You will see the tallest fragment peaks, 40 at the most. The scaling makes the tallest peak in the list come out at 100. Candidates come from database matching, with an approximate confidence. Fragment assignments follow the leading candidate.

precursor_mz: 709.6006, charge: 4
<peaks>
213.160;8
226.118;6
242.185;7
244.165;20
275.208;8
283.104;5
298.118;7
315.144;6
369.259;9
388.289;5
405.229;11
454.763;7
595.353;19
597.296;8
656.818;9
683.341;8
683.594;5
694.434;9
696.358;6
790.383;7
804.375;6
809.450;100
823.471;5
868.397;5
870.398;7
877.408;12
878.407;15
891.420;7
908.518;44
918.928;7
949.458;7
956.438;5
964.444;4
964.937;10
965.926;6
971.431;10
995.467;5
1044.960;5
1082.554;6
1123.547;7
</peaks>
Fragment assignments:
275.208,y2
388.289,y3
1123.547,y9
790.383,y13++
870.398,y14++
964.444,y15++
213.160,b2
369.259,b3
595.353,b5
694.434,b6
809.450,b7
405.229,b7++
908.518,b8
454.763,b8++
242.185,internal LK
Leading candidate: LVRPEVDVM(+57.02)C(+57.02)TAFHDNEETFLKK (45%); alternatively LVRPEVDVMC(+57.02)TAFH(+57.02)DNEETFLKK (30%); alternatively LVRPEVDVMC(+57.02)TAFHDNEE(+57.02)TFLKK (5%); alternatively LVRPEVDVMC(+57.02)TAFHD(+57.02)NEETFLKK (5%); alternatively something else (15%)
Protein's organism: Homo sapiens; Measured neutral mass: 2834.373 Da

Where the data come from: Sample species: Homo sapiens. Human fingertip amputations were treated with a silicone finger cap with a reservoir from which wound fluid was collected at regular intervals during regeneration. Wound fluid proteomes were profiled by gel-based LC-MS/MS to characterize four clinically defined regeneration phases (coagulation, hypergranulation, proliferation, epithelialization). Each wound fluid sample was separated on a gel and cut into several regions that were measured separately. Experimental condition: material: wound fluid; clinical group: fingertip amputation wound; treatment: silicone finger cap. Peptides were generated by digestion with trypsin. Mass spectrometer: Q Exactive HF.